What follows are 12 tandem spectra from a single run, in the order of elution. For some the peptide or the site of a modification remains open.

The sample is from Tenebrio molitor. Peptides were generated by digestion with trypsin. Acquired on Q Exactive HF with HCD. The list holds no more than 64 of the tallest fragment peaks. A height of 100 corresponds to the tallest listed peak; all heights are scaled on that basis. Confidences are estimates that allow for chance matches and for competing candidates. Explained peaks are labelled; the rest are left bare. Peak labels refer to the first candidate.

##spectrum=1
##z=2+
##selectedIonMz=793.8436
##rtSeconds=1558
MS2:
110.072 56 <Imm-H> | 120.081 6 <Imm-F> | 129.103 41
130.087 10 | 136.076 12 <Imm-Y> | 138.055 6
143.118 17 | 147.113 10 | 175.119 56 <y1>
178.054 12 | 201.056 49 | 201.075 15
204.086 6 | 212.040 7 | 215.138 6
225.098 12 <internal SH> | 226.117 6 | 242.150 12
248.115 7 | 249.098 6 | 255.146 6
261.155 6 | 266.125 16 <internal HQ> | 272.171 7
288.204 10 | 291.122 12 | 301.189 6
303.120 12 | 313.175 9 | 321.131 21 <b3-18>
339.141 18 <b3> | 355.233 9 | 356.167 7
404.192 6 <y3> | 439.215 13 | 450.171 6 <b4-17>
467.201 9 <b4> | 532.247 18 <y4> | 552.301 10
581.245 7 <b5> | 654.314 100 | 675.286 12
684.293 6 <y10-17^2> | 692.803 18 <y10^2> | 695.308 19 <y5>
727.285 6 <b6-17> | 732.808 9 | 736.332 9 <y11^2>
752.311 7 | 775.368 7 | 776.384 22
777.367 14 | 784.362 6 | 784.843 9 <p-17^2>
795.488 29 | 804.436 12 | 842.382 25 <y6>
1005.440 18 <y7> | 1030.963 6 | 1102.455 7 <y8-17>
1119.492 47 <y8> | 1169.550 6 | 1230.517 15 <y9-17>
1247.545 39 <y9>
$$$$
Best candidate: NSHQNYFYQNDR via the M+1 peak
Chance of being right: 99%
Monoisotopic mass: 1584.6706 Da
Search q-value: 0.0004
Protein match: Uncharacterized protein (GEV33_014425, A0A8J6H507)
Location: 2016-2027
Order not fixed by the main ion series: N10-D11

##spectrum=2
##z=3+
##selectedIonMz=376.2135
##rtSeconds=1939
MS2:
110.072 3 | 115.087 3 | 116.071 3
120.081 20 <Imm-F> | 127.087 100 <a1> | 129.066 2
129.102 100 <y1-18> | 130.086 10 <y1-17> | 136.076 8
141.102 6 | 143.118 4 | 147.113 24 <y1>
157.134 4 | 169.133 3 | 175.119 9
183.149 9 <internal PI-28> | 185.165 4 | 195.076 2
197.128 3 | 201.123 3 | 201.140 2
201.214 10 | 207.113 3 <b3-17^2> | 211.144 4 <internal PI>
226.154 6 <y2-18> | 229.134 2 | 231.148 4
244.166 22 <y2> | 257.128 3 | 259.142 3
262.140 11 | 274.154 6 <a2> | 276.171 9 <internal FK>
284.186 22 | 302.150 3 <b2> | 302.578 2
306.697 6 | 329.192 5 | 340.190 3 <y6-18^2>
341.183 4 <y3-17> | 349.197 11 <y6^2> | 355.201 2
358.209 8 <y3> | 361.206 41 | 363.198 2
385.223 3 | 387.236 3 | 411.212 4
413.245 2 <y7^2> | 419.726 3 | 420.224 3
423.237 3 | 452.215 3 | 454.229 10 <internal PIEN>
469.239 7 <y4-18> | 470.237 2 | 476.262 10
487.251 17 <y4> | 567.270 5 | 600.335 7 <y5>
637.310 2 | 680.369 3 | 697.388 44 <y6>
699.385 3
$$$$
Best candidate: [Carbamidomethyl]-PFKPIENPK
Chance of being right: 75%

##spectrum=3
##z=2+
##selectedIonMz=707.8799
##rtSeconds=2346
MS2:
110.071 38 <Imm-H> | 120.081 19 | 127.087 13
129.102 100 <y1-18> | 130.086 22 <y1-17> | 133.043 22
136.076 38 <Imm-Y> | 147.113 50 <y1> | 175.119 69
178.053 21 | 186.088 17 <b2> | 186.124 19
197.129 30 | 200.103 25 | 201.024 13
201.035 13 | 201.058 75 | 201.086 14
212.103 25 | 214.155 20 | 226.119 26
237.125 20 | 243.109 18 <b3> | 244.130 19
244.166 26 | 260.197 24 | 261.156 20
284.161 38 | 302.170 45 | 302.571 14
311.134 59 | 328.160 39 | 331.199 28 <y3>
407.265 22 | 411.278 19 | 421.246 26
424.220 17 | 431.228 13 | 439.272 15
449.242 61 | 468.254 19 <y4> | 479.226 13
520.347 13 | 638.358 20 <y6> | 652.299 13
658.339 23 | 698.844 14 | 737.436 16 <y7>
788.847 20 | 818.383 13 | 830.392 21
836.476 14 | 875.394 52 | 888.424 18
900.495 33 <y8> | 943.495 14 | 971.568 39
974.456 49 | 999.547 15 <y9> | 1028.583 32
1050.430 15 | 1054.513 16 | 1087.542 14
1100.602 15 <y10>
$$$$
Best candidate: ANGATVYVGIHPSK via the M+1 peak
Chance of being right: 99%
Monoisotopic mass: 1412.7412 Da
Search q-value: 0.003
Protein match: KOW domain-containing protein (GEV33_002669, A0A8J6HTP0)
Location: 90-103
Order not fixed by the main ion series: A1-N2, G9-I10, P12-S13

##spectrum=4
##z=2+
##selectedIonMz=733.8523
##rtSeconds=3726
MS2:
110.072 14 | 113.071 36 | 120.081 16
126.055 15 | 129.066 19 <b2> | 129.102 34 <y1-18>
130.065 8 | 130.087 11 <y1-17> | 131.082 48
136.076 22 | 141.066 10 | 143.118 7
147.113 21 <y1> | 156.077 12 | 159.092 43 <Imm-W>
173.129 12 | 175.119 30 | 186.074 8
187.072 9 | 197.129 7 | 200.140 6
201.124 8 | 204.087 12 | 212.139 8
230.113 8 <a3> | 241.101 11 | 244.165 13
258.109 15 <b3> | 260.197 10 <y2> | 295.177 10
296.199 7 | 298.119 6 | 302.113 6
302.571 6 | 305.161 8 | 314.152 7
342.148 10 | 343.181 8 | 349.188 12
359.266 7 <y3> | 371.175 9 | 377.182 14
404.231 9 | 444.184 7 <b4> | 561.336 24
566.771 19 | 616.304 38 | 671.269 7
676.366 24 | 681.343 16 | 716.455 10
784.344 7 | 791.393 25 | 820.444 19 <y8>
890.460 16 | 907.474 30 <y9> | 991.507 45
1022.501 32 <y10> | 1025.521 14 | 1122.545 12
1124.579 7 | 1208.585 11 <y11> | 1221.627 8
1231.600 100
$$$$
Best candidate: AGEWDSSGTSEVLK via the M+1 peak
Chance of being right: 90%
Monoisotopic mass: 1464.6733 Da
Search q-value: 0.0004
Order not fixed by the main ion series: A1-G2, S7-E11

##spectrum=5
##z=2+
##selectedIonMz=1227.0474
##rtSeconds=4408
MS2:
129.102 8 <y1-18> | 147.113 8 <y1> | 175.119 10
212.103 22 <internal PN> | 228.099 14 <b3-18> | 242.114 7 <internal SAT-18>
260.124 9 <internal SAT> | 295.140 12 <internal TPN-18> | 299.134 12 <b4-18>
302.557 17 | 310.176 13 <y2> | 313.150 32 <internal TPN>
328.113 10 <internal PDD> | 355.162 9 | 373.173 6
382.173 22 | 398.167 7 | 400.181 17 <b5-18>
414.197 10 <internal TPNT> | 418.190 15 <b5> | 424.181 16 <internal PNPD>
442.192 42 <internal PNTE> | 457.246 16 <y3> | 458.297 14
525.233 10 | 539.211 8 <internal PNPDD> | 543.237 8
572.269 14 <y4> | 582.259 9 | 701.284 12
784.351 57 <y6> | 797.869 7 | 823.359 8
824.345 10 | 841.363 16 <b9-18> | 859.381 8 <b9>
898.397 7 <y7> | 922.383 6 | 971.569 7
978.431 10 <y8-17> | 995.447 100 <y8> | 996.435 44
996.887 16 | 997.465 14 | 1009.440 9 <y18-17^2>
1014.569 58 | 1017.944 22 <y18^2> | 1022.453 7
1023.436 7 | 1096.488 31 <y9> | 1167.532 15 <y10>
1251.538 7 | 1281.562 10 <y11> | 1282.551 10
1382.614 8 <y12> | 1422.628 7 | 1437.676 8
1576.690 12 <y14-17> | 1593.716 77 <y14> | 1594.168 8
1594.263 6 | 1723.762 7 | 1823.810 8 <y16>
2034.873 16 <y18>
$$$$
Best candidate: ASSATPNTEPNTNATPNPDDFYK via the M+1 peak
Chance of being right: 99%
Monoisotopic mass: 2451.0826 Da
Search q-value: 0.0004
Protein match: STI1 domain-containing protein (GEV33_003896, A0A8J6HP52)
Location: 260-282
Order not fixed by the main ion series: A1-T5, P6-N7, T8-E9, P10-N11, P18-D19

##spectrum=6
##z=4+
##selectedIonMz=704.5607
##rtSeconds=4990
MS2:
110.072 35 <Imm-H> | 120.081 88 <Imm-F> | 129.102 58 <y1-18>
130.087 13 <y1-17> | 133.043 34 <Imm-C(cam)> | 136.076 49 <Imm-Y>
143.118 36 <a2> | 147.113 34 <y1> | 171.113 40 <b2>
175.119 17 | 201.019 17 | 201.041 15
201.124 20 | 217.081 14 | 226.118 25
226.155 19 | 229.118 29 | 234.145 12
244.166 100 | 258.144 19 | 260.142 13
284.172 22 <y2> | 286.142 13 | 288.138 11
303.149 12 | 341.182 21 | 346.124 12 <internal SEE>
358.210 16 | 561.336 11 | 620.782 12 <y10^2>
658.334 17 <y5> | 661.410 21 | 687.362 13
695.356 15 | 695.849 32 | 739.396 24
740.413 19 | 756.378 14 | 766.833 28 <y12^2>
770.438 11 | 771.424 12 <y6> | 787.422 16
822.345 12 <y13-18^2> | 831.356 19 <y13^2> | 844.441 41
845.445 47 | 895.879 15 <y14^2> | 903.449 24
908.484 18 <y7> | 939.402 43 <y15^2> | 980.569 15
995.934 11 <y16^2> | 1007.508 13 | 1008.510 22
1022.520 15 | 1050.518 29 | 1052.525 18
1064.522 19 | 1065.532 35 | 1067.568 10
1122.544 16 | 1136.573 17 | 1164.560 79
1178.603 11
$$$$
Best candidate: VAATSSFC[Carbamidomethyl]LSEEYEC[Carbamidomethyl]GDHLTC[Carbamidomethyl]IHK via the M+1 peak
Chance of being right: 99%
Monoisotopic mass: 2813.2095 Da
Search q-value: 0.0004
Protein match: PH domain-containing protein (GEV33_004640, A0A8J6HR49)
Location: 186-209
Order not fixed by the main ion series: V1-A2, A3-C8, Y13-E14, C15-D17, T20-I22

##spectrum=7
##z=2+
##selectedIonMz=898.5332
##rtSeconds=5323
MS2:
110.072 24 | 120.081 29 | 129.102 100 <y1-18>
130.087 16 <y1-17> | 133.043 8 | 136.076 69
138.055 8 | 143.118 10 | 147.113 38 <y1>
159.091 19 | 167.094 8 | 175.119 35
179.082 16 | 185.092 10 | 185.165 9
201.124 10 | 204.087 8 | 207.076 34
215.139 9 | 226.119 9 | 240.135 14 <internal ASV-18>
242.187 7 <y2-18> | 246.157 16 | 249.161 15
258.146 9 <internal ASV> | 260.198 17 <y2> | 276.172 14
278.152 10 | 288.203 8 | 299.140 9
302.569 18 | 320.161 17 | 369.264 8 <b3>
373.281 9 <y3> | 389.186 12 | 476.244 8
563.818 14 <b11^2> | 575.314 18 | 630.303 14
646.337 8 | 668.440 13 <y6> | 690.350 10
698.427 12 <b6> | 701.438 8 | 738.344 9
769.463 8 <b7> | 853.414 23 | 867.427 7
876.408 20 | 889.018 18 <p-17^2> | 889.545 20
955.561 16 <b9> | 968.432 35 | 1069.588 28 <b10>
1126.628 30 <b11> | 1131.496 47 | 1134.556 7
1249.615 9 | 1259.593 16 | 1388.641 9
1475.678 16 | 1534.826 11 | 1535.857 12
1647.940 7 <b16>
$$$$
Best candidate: RIVSLEASVNGPPTLLK via the M+2 peak
Chance of being right: 99%
Monoisotopic mass: 1793.0411 Da
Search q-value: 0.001
Protein match: Apolipophorin (GEV33_014302, A0A8J6LD42)
Location: 2136-2152
Order not fixed by the main ion series: R1-V3, S4-E6, S8-V9, P12-T14

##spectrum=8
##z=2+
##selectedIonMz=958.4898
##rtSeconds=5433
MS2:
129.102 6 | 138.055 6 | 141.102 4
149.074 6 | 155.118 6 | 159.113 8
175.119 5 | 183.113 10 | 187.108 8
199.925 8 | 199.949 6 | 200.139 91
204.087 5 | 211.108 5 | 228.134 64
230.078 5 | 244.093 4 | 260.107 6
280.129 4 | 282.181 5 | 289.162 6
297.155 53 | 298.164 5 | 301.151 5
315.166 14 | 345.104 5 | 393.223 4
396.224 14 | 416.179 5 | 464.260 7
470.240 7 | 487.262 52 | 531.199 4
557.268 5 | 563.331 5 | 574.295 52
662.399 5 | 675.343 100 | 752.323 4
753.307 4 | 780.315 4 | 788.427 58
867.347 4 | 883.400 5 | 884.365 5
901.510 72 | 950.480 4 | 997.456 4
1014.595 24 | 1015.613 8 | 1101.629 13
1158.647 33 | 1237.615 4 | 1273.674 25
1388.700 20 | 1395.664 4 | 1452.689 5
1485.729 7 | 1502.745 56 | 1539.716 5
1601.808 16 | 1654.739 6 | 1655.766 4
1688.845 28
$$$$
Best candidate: unidentified

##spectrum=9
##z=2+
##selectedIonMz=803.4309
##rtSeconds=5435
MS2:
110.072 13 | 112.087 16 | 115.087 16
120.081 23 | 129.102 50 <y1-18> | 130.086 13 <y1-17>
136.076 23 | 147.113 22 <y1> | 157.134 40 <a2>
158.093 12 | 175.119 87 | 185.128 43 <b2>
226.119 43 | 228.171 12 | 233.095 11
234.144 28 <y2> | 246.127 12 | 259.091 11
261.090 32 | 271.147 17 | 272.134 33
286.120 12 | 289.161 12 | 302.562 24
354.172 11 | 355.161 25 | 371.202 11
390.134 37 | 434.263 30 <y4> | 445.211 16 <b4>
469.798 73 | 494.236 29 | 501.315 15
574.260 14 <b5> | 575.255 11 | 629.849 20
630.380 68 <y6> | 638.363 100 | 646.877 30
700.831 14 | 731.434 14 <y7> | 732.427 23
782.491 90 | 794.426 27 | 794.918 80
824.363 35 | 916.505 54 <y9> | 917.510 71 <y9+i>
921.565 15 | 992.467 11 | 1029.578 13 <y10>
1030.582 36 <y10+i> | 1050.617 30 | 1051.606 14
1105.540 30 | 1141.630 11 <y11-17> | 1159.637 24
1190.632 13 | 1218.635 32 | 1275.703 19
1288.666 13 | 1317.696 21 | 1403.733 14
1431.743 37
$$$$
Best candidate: AIMEEIGQTPVSLSK via the M+3 peak
Chance of being right: 99%
Monoisotopic mass: 1601.8335 Da
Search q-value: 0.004
Protein match: 3-hydroxyacyl-CoA dehydrogenase (GEV33_006555, A0A8J6HKZ5)
Location: 170-184
Order not fixed by the main ion series: A1-I2, M3-E4, G7-Q8, P10-V11, S12-L13

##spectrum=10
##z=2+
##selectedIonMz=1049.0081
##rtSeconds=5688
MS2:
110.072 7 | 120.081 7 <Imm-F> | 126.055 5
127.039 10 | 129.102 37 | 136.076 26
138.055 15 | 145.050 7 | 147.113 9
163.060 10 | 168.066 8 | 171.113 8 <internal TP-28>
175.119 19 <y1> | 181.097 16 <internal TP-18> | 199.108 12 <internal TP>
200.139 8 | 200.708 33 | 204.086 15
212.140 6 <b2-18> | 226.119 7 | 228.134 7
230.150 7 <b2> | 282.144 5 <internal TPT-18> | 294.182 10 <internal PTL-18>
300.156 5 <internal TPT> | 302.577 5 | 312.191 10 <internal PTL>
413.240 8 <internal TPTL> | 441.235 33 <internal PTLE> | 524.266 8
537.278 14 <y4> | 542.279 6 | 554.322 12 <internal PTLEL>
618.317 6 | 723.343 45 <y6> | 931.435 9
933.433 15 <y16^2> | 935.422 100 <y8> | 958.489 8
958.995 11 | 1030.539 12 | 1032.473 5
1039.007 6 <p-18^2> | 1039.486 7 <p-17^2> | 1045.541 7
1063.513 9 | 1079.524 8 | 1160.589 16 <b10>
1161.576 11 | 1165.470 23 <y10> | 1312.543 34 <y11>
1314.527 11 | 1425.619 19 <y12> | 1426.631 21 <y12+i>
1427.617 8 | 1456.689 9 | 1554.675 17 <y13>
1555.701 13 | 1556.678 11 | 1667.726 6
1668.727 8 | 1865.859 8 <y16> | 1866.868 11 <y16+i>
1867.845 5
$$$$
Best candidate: KTPTLELFDDPDGESFQR via the M+2 peak
Chance of being right: 99%
Monoisotopic mass: 2093.9906 Da
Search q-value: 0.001
Protein match: Cytosol aminopeptidase (GEV33_010613, A0A8J6HCZ0)
Location: 175-192
Order not fixed by the main ion series: K1-T2, P3-L5, P11-D12, G13-E14, S15-Q17

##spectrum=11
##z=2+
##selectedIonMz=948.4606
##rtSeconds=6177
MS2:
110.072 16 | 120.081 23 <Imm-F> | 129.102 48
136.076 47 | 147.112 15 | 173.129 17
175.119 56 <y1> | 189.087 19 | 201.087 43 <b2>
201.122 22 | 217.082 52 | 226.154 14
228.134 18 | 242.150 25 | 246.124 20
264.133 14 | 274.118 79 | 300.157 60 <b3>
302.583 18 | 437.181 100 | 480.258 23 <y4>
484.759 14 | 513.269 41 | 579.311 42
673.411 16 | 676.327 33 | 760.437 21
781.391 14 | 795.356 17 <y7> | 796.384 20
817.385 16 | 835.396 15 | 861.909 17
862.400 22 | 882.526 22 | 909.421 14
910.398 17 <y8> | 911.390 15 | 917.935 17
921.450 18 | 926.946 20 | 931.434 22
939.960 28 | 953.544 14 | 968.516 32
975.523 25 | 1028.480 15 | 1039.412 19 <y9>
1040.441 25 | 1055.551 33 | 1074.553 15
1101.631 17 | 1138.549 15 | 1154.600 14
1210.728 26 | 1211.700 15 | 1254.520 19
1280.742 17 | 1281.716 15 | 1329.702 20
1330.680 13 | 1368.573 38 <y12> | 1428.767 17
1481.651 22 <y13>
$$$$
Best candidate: AEVLLN[Deamidated]DVEDAEDASFR via the M+2 peak
Chance of being right: 55%

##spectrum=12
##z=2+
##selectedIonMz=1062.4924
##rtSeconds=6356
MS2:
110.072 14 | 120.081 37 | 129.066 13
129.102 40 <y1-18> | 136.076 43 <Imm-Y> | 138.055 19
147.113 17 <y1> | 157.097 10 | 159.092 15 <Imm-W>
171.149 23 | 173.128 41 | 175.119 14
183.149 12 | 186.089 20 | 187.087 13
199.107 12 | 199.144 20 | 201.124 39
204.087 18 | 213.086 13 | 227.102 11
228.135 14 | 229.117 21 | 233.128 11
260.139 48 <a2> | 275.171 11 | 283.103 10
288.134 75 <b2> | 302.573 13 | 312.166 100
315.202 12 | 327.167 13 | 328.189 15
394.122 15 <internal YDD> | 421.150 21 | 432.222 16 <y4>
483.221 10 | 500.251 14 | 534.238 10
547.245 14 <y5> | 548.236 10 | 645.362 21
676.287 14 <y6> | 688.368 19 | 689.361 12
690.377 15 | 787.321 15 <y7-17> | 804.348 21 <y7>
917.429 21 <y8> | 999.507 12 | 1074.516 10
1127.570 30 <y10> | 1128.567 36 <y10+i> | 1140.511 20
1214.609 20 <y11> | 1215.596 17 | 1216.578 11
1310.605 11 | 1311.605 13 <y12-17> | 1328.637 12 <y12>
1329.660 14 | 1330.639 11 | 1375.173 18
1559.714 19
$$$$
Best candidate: TWYDDLNSPLIQEDGNNK via the M+2 peak
Chance of being right: 99%
Monoisotopic mass: 2120.9651 Da
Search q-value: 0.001
Protein match: SHSP domain-containing protein (GEV33_008110, A0A8J6HHD5)
Location: 85-102
Order not fixed by the main ion series: T1-W2, Y3-L6, P9-L10, G15-N17